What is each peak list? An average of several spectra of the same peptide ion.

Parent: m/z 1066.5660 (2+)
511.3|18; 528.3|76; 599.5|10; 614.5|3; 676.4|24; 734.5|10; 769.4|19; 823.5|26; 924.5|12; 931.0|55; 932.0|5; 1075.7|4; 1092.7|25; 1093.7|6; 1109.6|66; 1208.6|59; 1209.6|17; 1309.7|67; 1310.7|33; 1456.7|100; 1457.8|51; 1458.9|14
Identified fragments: 511.3 (y5-NH3 or a6), 528.3 (y5), 676.4 (b7), 769.4 (y7), 823.5 (b8), 924.5 (b9), 931.0 (y17^2), 1109.6 (y10), 1208.6 (y11), 1209.6 (y11 isotope), 1309.7 (y12), 1310.7 (y12 isotope), 1456.7 (y13), 1457.8 (y13 isotope)
Peptide: GLTPLGHFTVNPEIQPGAQR (0.90)
Modified residues: none
Monoisotopic mass: 2131.1174 Da
Matched intensity: 89%
Protein match: High-affinity zinc uptake system protein ZnuA (znuA, P39172)
Location: 218-237
Organism: Escherichia coli

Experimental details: Sampled organism(s): Escherichia coli. The spectra were recorded with HCD fragmentation. Fragment m/z values are accurate only to about 0.5.